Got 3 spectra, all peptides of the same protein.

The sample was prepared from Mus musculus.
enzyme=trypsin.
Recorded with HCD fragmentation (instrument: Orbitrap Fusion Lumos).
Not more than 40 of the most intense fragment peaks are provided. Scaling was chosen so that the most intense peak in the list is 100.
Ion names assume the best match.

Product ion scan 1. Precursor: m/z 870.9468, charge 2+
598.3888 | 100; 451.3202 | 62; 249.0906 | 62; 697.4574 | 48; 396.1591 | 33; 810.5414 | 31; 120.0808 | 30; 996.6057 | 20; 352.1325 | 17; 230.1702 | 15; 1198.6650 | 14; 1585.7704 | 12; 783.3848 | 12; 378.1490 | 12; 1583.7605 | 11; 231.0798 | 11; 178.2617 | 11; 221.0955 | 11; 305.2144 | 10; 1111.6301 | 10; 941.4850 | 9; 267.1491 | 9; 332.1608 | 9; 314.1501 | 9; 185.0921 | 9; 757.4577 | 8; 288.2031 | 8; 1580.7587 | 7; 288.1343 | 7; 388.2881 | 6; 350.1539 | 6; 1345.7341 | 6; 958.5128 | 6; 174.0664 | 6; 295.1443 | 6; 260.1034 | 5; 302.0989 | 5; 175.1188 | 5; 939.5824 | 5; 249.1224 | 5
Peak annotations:
451.3202: y1 +K[+304.2071]
598.3888: y2 +F
697.4574: y3 +V
810.5414: y4 +L
939.5824: y5 +E
996.6057: y6 +G
1111.6301: y7 +D
1198.6650: y8 +S
1345.7341: y9 +F
249.0906: b2 +M[+15.9949]T
396.1591: b3 +F
185.0921: b2-CH4SO
231.0798: b2-H2O
332.1608: b3-CH4SO
378.1490: b3-H2O
221.0955: a2
249.1224: internal-TF
267.1491: internal-FF-CO
295.1443: internal-FF
302.0989: internal-DGE
120.0808: immonium F
305.2144: whole tag
Candidate: M[+15.9949]TFFSDGELVFK[+304.2071] (confidence 99%)

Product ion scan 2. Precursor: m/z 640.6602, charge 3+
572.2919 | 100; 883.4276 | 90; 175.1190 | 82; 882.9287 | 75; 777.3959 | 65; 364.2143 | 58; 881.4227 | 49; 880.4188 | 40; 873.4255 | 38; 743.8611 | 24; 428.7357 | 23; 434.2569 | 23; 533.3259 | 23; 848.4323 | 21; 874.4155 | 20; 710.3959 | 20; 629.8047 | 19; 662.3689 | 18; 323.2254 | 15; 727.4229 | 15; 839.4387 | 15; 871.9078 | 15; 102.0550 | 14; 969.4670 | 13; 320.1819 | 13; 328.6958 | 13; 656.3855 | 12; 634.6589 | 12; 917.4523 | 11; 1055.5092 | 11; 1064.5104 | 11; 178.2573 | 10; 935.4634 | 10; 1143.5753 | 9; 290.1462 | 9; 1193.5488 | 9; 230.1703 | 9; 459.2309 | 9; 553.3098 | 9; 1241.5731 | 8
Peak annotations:
175.1190: y1 +R
290.1462: y2 +D
656.3855: y5 +PLR
328.6958: y5++
727.4229: y6 +A
364.2143: y6++
428.7357: y7++ +E
1143.5753: y10 +ASE
572.2919: y10++
629.8047: y11++ +D
743.8611: y13++ +VE
434.2569: b1 +[+304.2071]-E
533.3259: b2 +V
662.3689: b3 +E
777.3959: b4 +D
848.4323: b5 +A
935.4634: b6 +S
1064.5104: b7 +E
1193.5488: b8 +E
873.4255: b13++
320.1819: y5-NH3++
710.3959: y6-NH3
839.4387: y7-NH3
1055.5092: y9-NH3
1241.5731: y11-NH3
917.4523: b6-H2O
634.6589: parent-H2O+++
102.0550: immonium E
Candidate: [+304.2071]-EVEDASEEAPLRDR (confidence 99%)

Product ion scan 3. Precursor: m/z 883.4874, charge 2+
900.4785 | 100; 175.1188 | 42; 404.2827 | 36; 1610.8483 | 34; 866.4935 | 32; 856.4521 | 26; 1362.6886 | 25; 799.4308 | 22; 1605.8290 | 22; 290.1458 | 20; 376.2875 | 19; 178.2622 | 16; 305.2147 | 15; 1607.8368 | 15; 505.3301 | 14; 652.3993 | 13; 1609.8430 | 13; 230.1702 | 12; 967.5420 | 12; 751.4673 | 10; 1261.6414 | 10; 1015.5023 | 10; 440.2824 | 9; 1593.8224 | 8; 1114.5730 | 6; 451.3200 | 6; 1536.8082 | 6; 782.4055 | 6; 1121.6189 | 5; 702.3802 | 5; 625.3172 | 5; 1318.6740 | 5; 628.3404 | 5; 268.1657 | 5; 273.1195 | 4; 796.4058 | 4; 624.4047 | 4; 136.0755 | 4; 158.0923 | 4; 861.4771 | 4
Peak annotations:
175.1188: y1 +R
290.1458: y2 +N[+0.9840]
702.3802: y6
799.4308: y7 +P
900.4785: y8 +T
1015.5023: y9 +D
1114.5730: y10 +V
1261.6414: y11 +F
1362.6886: y12 +T
404.2827: b1 +[+304.2071]-V
505.3301: b2 +T
652.3993: b3 +F
751.4673: b4 +V
866.4935: b5 +D
967.5420: b6 +T
1121.6189: b8 +PG
158.0923: y1-NH3
273.1195: y2-NH3
782.4055: y7-NH3
376.2875: a1
624.4047: a3
268.1657: internal-PGI
625.3172: internal-PGIIEN[+0.9840]
305.2147: whole tag
Candidate: [+304.2071]-VTFVDTPGIIEN[+0.9840]R (confidence 99%)

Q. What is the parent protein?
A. Sarcalumenin (Srl, Q7TQ48).

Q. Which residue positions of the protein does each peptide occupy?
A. EVEDASEEAPLRDR (21-34), VTFVDTPGIIENR (185-197), MTFFSDGELVFK (357-368).

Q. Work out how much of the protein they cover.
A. covered=39; length=472 residues; coverage=8%